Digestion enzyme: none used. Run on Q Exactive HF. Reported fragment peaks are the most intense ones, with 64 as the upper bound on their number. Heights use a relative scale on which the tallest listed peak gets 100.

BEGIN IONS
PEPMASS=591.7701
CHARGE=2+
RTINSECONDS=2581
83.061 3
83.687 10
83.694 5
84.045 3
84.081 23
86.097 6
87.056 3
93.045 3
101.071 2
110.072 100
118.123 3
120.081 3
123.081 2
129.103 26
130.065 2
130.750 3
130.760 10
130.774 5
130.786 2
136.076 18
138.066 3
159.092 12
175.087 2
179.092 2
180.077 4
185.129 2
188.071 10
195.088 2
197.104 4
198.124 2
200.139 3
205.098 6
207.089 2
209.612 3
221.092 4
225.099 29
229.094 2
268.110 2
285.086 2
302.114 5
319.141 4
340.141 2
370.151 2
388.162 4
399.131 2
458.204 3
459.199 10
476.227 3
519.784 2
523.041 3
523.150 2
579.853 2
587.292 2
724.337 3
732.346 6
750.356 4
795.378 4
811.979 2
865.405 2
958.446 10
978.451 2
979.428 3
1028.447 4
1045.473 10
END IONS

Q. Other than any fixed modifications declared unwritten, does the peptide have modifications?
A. None to report.

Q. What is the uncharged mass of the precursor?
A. First m/z − 1.00728, then × 2: 1181.526 Da.

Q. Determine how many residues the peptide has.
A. It contains 9 residues.

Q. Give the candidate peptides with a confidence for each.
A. HSYAKYNNW (almost certain)

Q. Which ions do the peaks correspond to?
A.
ion	m/z
Imm-K-17	84.081
Imm-N	87.056
Imm-H	110.072
Imm-Y	136.076
Imm-W	159.092
a2	197.104
int. AK	200.139
y1	205.098
b2-18	207.089
b2	225.099
int. NN	229.094
y2-17	302.114
y2	319.141
b3-18	370.151
b3	388.162
b4	459.199
b5	587.292
y5	724.337
b6-18	732.346
b6	750.356
y6	795.378
y7	958.446
b8	978.451
y8-17	1028.447
y8	1045.473

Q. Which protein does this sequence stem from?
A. Mast cell carboxypeptidase A (CPA3, P15088), residues 114 to 122.